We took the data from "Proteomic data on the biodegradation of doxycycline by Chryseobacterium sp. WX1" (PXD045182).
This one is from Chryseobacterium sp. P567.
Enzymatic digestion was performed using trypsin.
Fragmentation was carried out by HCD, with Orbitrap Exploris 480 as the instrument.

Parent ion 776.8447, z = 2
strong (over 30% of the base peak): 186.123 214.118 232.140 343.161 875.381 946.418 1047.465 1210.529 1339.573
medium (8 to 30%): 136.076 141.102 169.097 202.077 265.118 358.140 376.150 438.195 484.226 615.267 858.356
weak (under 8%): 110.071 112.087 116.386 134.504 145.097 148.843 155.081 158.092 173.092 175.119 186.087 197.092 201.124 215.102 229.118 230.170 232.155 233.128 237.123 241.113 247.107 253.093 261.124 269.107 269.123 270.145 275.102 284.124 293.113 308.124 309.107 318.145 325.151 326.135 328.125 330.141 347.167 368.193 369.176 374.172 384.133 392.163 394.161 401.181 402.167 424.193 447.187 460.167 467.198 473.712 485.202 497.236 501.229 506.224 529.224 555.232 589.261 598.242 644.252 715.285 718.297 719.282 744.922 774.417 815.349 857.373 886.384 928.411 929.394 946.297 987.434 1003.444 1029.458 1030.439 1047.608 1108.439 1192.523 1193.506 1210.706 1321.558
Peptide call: NVEYTAPYMHDGR
ID confidence: 99%
Mods: none
Backbone bonds with an ion: 10 of 12
Neutral mass: 1551.675 Da
Order taken from the database: N1-V2, P7-Y8
What each peak is: 175.119 is y1+ +R, 232.140 is y2+ +G, 347.167 is y3+ +D, 484.226 is y4+ +H, 615.267 is y5+ +M, 875.381 is y7+ +PY, 438.195 is y7++, 946.418 is y8+ +A, 473.712 is y8++, 1047.465 is y9+ +T, 1210.529 is y10+ +Y, 1339.573 is y11+ +E, 214.118 is b2+ +NV, 343.161 is b3+ +E, 506.224 is b4+ +Y, 1321.558 is b11+, 158.092 is y1-NH3+, 330.141 is y3-NH3+, 467.198 is y4-NH3+, 598.242 is y5-NH3+, 857.373 is y7-H2O+, 858.356 is y7-NH3+, 928.411 is y8-H2O+, 929.394 is y8-NH3+, 1029.458 is y9-H2O+, 1030.439 is y9-NH3+, 1192.523 is y10-H2O+, 1193.506 is y10-NH3+, 197.092 is b2-NH3+, 325.151 is b3-H2O+, 326.135 is b3-NH3+, 589.261 is b5-H2O+, 186.123 is a2+, 141.102 is int. AP-CO, 145.097 is int. TA-CO, 155.081 is int. TA-H2O, 169.097 is int. AP, 173.092 is int. TA, 201.124 is int. VE-CO, 229.118 is int. VE, 233.128 is int. PY-CO, 237.123 is int. YT-CO, 241.113 is int. MH-CO, 247.107 is int. YT-H2O, 253.093 is int. HD, 261.124 is int. PY, 265.118 is int. YT, 269.107 is int. MH, 270.145 is int. TAP, 275.102 is int. EY-H2O, 293.113 is int. EY, 376.150 is int. EYT-H2O, 384.133 is int. MHD, 392.163 is int. PYM, 394.161 is int. EYT, 529.224 is int. PYMH, 644.252 is int. PYMHD, 110.071 is immonium H, 112.087 is immonium R-NH3, 136.076 is immonium Y